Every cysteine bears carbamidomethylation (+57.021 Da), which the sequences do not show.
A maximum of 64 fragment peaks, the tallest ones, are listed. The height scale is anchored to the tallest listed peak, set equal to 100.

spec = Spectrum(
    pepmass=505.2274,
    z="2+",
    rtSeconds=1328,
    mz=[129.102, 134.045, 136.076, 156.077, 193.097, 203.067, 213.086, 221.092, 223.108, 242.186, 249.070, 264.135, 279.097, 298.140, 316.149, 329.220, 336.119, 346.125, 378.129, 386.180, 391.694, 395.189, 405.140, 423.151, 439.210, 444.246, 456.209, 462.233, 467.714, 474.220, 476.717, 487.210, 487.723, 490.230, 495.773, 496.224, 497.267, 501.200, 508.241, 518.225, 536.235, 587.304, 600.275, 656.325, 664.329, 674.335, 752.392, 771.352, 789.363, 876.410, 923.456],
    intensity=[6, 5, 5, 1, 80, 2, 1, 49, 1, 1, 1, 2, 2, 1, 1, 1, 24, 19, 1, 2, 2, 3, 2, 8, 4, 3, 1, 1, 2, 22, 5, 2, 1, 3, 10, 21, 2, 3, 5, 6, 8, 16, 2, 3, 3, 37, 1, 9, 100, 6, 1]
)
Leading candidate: GYDSLKPDD
Posterior probability: 99%
Chemical formula: C43H64N10O18; Monoisotopic mass: 1008.4400 Da; Precursor mass error: +0.2 ppm; Share of listed intensity explained: 91%; Bond coverage: 8 of 8
Identified fragments: {"y1": 134.045, "y2": 249.070, "y3": 346.125, "y4": 474.220, "y5": 587.304, "y6": 674.335, "y7": 789.363, "y7++": 395.189, "y8++": 476.717, "b2": 221.092, "b3": 336.119, "b4": 423.151, "b5": 536.235, "b6": 664.329, "b8": 876.410, "y4-H2O": 456.209, "y6-H2O": 656.325, "y7-H2O": 771.352, "y7-H2O++": 386.180, "y8-H2O++": 467.714, "b4-H2O": 405.140, "b5-H2O": 518.225, "a2": 193.097, "a5": 508.241, "precursor-H2O++": 496.224, "internal DS": 203.067, "internal PD": 213.086, "internal LK": 242.186, "internal YD": 279.097, "internal DSL-H2O": 298.140, "internal DSL": 316.149, "internal SLK": 329.220, "internal DSLK": 444.246, "Imm-Y": 136.076}

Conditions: Conditions of this sample: run type: standard. Fragmentation mode: HCD. The peptides are synthetic standards.